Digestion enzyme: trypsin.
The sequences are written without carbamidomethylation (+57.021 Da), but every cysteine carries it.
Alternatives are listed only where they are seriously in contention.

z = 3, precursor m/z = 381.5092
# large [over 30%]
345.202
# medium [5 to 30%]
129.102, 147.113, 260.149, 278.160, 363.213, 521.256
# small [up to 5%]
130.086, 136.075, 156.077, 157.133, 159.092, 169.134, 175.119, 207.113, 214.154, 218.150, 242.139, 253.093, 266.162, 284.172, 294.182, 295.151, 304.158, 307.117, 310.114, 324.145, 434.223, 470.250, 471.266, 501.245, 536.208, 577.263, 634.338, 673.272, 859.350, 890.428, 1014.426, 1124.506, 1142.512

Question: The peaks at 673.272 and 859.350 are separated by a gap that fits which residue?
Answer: The step is 186.078; tryptophan (W) has residue mass 186.079 and matches it.

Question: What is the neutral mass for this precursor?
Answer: Taking the proton mass 1.00728 off the m/z and then multiplying by 3 gives 1141.506 Da.

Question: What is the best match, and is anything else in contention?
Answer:
#1 HN(+0.98)GPEHWHK (0.98)

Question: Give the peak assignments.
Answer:
mz,ion
129.102,y1-18
130.086,y1-17
147.113,y1
159.092,immonium W
253.093,b2
266.162,y2-18
284.172,y2
304.158,y4^2
310.114,b3
470.250,y3
536.208,b5
673.272,b6
859.350,b7
890.428,y7
1142.512,parent

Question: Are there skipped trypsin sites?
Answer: No site was missed.

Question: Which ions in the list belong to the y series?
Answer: y1, y2, y3, y4 and y7.

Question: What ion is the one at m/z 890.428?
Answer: The ion y7 accounts for m/z 890.428: the last 7 residues (GPEHWHK), charge 1+.